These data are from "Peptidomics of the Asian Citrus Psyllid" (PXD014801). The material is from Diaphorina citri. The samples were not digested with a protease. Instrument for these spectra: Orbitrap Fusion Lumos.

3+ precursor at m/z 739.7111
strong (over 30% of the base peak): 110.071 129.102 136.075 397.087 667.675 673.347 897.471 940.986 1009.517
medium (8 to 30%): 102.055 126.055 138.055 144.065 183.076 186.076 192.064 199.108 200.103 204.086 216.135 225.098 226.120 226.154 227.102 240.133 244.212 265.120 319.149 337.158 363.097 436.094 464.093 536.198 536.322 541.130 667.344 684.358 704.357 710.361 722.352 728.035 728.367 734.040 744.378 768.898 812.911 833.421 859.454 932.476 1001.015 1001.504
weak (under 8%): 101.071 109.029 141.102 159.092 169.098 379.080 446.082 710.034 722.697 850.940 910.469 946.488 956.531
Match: AQHSKEFYNRKYRDVLY
How sure: 0.90
Other contenders: none
Modified residues: none
Calculated monoisotopic mass: 2216.1127 Da
Precursor error: -0.5 ppm
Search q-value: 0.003
Taxon: Diaphorina citri
Peaks accounted for: Q immonium 101.07 | E immonium 102.06 | H immonium 110.07 | Y immonium 136.08 | b2-NH3 183.08 | b2 200.10 | b4-NH3²⁺ 204.09 | SK internal 216.14 | HS internal 225.10 | b3-H2O 319.15 | b3 337.16 | y15³⁺ 673.35 | precursor-NH3³⁺ 734.04 | y11²⁺ 768.90 | y12²⁺ 833.42 | y13²⁺ 897.47 | y14-NH3²⁺ 932.48 | y14²⁺ 940.99 | y7 956.53 | y15-NH3²⁺ 1001.02 | y15²⁺ 1009.52